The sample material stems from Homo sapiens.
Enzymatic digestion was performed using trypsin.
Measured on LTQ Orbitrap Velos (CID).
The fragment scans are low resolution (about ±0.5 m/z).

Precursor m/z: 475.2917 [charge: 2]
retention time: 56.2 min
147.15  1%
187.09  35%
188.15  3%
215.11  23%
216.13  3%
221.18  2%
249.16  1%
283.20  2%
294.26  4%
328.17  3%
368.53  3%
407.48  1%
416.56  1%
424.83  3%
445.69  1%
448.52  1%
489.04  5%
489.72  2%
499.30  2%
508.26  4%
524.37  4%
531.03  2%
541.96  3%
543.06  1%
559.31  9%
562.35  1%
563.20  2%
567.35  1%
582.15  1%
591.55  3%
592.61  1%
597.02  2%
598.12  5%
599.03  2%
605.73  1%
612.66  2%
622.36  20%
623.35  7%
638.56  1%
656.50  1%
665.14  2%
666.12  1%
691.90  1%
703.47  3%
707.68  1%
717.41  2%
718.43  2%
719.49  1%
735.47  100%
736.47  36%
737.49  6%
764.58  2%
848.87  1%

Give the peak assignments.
[(187.09, "a2"), (215.11, "b2"), (294.26, "y2"), (328.17, "b3"), (622.36, "y5"), (623.35, "y5 M+1"), (717.41, "y6-H2O"), (735.47, "y6"), (736.47, "y6 M+1")]

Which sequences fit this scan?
{"DVISLKFK": "good, 85%"}

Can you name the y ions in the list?
y2, y5 and y6.

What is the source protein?
Contactin-associated protein-like 3B (CNTNAP3B, Q96NU0), residues 206 to 213 (not unique: other genes encoding it, 2).

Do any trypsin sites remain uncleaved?
1, located after K6.